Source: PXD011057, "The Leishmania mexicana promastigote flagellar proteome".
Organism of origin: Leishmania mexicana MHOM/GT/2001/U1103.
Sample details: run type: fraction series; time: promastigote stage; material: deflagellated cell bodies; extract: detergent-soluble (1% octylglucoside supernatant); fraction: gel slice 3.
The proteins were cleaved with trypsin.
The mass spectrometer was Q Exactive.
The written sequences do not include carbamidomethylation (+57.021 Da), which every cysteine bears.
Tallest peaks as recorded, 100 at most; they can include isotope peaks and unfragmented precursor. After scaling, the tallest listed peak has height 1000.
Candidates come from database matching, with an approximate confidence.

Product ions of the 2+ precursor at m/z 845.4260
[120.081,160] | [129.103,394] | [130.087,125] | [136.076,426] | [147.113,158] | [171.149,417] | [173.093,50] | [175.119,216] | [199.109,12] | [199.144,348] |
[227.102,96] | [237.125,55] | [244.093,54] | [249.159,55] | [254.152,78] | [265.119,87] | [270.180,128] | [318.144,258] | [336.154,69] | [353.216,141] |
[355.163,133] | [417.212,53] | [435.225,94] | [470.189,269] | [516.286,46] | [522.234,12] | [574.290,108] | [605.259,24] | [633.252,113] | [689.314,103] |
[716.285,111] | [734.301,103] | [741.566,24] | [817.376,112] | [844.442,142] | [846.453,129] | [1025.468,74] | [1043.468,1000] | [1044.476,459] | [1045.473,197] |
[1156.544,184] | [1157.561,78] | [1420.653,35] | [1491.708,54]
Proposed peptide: VVATYIPEQDYTYK (confidence 99%)
Modified residues: none
Mass error: +4.6 ppm
Share of listed intensity explained: 85%
Bond coverage: 8 of 13
Precursor neutral mass: 1688.837 Da
Order taken from the database: T4-Y5, P7-E8, Y11-Y13
Interpreted peaks:
mz,ion
129.103,y1-18
130.087,y1-17
136.076,imm Y
147.113,y1
171.149,a2
173.093,int. AT
199.109,int. PE-28
199.144,b2
227.102,int. PE
237.125,int. TY-28
244.093,int. QD
265.119,int. TY
270.180,b3
318.144,int. ATY-18
336.154,int. ATY
353.216,b4-18
355.163,int. PEQ
435.225,int. VATY
470.189,int. PEQD
516.286,b5-18
522.234,y8^2
574.290,y4
633.252,int. PEQDY
689.314,y5
734.301,int. PEQDYT
817.376,y6
1025.468,y8-18
1043.468,y8
1044.476,y8 13C
1045.473,y8 13C2
1156.544,y9
1420.653,y11
1491.708,y12